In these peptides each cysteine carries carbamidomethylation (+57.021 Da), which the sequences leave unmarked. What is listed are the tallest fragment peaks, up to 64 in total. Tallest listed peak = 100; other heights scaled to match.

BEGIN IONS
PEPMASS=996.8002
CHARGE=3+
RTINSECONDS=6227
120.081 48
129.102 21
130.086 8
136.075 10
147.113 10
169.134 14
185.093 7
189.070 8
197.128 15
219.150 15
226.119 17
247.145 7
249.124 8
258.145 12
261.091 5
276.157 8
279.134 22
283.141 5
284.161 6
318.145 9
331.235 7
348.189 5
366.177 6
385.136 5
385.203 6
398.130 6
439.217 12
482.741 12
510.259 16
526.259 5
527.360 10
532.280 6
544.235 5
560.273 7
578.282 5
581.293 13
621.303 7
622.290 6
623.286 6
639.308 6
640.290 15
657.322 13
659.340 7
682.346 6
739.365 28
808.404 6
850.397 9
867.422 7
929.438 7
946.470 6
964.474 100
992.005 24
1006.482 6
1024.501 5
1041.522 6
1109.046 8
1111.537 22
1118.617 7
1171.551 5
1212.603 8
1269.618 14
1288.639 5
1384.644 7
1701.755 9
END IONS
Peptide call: QDGDKLPVSTFVGMEDGTFPQGTAAYEK
Posterior probability: 0.99
Modified residues: none
Calculated monoisotopic mass: 2987.3859 Da
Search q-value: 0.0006
Observed mass: 2987.379 Da
Annotation:
imm F 120.081
y1-H2O 129.102
y1-NH3 130.086
imm Y 136.075
y1 147.113
PV-CO internal 169.134
GM internal 189.070
PV internal 197.128
FV-CO internal 219.150
PQ internal 226.119
FV internal 247.145
TF internal 249.124
y2-H2O 258.145
ME internal 261.091
y2 276.157
PQG internal 283.141
PVS internal 284.161
b4-H2O 398.130
y3 439.217
y9++ 482.741
y4 510.259
PVSTF internal 532.280
b5 544.235
y5 581.293
b6-H2O 639.308
b6-NH3 640.290
b6 657.322
y6 682.346
y7 739.365
y8-NH3 850.397
y8 867.422
y9-H2O 946.470
y9 964.474
b10-NH3 1024.501
b10 1041.522
y10 1111.537
b11-NH3 1171.551
y11 1212.603
y12 1269.618
y13 1384.644
y16 1701.755

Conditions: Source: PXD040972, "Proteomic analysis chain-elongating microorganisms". Recorded for this sample: organism: Clostridium kluyveri-dominated enrichment culture; material: cell pellet; medium: mineral medium. The sample was digested using trypsin. Run on Q Exactive, fragmented with HCD.